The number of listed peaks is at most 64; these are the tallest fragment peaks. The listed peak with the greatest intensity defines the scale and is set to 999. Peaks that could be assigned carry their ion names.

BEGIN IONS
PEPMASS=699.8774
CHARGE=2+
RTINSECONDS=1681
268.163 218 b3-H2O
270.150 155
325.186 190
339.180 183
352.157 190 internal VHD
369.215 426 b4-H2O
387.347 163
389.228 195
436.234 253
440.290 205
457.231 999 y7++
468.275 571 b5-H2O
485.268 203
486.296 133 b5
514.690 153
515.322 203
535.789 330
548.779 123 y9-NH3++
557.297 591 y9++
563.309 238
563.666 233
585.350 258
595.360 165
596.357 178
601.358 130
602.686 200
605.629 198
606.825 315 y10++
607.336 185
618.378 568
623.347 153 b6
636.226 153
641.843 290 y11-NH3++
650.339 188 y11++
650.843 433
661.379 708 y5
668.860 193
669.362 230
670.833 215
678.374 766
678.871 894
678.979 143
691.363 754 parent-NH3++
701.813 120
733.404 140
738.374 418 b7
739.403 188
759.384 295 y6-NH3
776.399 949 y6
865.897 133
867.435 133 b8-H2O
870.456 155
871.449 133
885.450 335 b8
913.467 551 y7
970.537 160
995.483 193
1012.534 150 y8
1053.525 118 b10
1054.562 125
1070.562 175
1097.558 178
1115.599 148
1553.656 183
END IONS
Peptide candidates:
1) VSVTVHDFPAK(carb)R (confidence 0.85)
Chemical formula: C62H99N19O18
Calculated monoisotopic mass: 1397.7415 Da
Precursor mass error: -0.9 ppm
Backbone bonds with an ion: 9 of 11
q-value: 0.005
Order not shown by the fragments: P9-A10, K11-R12

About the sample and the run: Digestion was done with trypsin. Spectra from maXis.